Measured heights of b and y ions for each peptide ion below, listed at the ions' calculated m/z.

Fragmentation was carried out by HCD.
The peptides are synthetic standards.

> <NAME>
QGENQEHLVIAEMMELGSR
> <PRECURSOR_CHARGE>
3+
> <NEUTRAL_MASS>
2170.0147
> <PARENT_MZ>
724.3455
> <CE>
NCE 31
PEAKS
175.119;160 (y1)
186.087;80 (b2)
262.151;60 (y2)
315.130;50 (b3)
319.172;370 (y3)
346.673;50 (y6^2)
412.170;260 (b7^2)
429.173;60 (b4)
432.257;630 (y4)
468.712;320 (b8^2)
518.246;250 (b9^2)
561.299;710 (y5)
574.788;80 (b10^2)
610.307;70 (b11^2)
674.828;90 (b12^2)
692.340;920 (y6)
823.380;860 (y7)
928.953;50 (y16^2)
936.417;90 (b8)
952.423;810 (y8)
993.475;80 (y17^2)
1021.985;80 (y18^2)
1023.460;1000 (y9)
1035.485;100 (b9)
1136.544;760 (y10)
1235.612;320 (y11)
1348.696;110 (y12)

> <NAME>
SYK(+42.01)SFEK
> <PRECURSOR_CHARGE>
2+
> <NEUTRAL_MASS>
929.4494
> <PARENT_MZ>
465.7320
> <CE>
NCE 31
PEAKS
147.113;150 (y1)
251.103;100 (b2)
276.155;120 (y2)
340.684;50 (y5^2)
421.208;120 (b3)
422.216;140 (y6^2)
423.224;150 (y3)
508.240;10 (b4)
510.256;490 (y4)
680.361;1000 (y5)
843.425;80 (y6)

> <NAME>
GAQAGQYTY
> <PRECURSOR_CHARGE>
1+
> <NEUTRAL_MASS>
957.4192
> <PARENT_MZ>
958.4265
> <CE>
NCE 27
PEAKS
129.066;120 (b2)
182.081;30 (y1)
257.124;1000 (b3)
283.129;150 (y2)
328.162;470 (b4)
385.183;690 (b5)
446.192;320 (y3)
513.242;630 (b6)
574.251;190 (y4)
631.272;340 (y5)
676.305;760 (b7)
702.309;130 (y6)
777.353;380 (b8)
830.368;120 (y7)

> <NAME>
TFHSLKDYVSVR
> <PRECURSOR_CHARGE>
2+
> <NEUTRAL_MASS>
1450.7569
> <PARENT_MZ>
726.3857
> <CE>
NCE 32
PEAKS
175.119;290 (y1)
361.219;70 (y3)
386.182;430 (b3)
460.288;50 (y4)
473.214;130 (b4)
533.798;90 (y9^2)
586.298;50 (b5)
602.328;1000 (y10^2)
623.351;420 (y5)
675.862;130 (y11^2)
714.393;30 (b6)
738.378;370 (y6)
829.420;60 (b7)
866.473;440 (y7)
979.557;460 (y8)
992.484;80 (b8)
1066.589;910 (y9)
1203.648;180 (y10)

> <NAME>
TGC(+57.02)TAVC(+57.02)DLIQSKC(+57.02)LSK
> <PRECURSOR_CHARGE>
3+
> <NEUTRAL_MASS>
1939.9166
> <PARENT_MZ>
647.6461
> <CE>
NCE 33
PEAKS
147.113;240 (y1)
159.076;354 (b2)
234.145;427 (y2)
319.107;323 (b3)
482.268;188 (y8^2)
507.260;312 (y4)
538.810;104 (y9^2)
596.324;104 (y10^2)
635.354;208 (y5)
676.339;979 (y11^2)
722.387;552 (y6)
725.873;875 (y12^2)
761.392;938 (y13^2)
811.916;1000 (y14^2)
850.445;792 (y7)
891.931;198 (y15^2)
920.442;271 (y16^2)
963.529;448 (y8)
1076.613;271 (y9)
1191.640;260 (y10)
1351.671;354 (y11)
1450.739;73 (y12)